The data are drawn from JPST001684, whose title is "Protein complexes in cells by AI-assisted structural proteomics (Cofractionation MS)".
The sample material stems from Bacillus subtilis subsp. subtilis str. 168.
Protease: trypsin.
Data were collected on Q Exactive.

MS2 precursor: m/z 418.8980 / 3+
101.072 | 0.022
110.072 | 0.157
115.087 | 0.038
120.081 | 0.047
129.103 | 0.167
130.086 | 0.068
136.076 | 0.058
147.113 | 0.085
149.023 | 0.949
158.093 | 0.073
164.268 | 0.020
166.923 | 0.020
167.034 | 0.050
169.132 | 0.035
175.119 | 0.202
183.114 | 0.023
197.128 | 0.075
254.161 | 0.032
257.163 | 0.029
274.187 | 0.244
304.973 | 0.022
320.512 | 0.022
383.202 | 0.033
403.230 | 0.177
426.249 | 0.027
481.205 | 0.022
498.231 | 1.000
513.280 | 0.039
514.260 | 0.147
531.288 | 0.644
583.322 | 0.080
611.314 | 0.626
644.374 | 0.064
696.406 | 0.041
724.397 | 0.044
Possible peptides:
* RPEDIIQEVR | very strong, 99%
Chemical formula: C53H91N17O18
Calculated mass: 1253.6728 Da
Precursor error: -0.5 ppm
Intensity explained: 65%
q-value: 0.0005
Protein: tRNA-2-methylthio-N(6)-dimethylallyladenosine synthase (miaB, O31778)
Position in protein: 241-250
Observed mass: 1253.672 Da
Order taken from the database: R1-P2
Annotation: 498.231 [b4]; 531.288 [y4]; 611.314 [b5]; 274.187 [y2]; 175.119 [y1]; 403.230 [y3]; 514.260 [y4-NH3]; 583.322 [a5]; 158.093 [y1-NH3]; 644.374 [y5]; 724.397 [b6]; 696.406 [a6]; 513.280 [y4-H2O]; 383.202 [b3]; 254.161 [b2]; 257.163 [y2-NH3]; 101.072 [immonium Q]; 481.205 [b4-NH3]